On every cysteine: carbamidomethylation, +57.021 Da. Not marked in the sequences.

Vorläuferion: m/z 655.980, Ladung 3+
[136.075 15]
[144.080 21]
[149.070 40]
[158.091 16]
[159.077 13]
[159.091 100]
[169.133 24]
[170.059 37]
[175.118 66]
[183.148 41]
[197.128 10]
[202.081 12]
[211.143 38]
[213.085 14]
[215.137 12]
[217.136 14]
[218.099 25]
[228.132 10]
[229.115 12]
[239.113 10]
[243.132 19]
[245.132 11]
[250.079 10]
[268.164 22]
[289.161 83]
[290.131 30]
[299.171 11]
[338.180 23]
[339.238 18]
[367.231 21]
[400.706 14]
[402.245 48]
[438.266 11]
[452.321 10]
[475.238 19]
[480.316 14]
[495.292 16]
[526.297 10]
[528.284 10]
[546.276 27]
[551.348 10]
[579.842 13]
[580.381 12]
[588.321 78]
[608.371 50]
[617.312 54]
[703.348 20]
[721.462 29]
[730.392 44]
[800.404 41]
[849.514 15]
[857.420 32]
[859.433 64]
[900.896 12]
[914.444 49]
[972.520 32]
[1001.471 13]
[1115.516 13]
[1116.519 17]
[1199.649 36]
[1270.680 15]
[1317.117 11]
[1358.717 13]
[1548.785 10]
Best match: WMGSM[+15.9949]SAGGLIELAAHYR, medium; WM[+15.9949]GSMSAGGLIELAAHYR, very low
The site of the modification is ambiguous.
Protein match: Tyrosine--tRNA ligase (tyrS, A0A0K2GCB0) | Protein's organism: Nitrospira moscoviensis
Peaks accounted for, assuming the first: y_1+ at 175.118 | y_2+ at 338.180 | y_3+ at 475.238 | y_4+ at 546.276 | y_5+ at 617.312 | y_6+ at 730.392 | y_7+ at 859.433 | y_8+ at 972.520 | y_11+ at 1199.649 | y_12+ at 1270.680 | y_1-NH3+ at 158.091 | a_2+ at 290.131 | internal GGL at 228.132 | internal AGGL at 299.171 | imm. Y at 136.075 | imm. W at 159.091
Likely also present: IPLGVAGIQNSGGPDWLGGR (3+, m/z 655.35): b_2+ at 211.143 | y_3+ at 289.161 | y_4+ at 402.245 | b_5+ at 480.316 | b_6+ at 551.348 | y_5+ at 588.321 | b_7+ at 608.371 | y_6+ at 703.348 | y_7+ at 800.404 | b_9+ at 849.514 | y_8+ at 857.420 | y_9+ at 914.444 | y_10+ at 1001.471 | y_11+ at 1115.516

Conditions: Biological source: Nitrospira moscoviensis. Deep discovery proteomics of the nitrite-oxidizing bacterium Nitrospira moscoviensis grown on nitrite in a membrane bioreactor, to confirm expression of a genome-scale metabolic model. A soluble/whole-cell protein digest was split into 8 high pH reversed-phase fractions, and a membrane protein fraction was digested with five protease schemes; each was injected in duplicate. Proteins were proteolysed with trypsin. Instrument used: Q Exactive.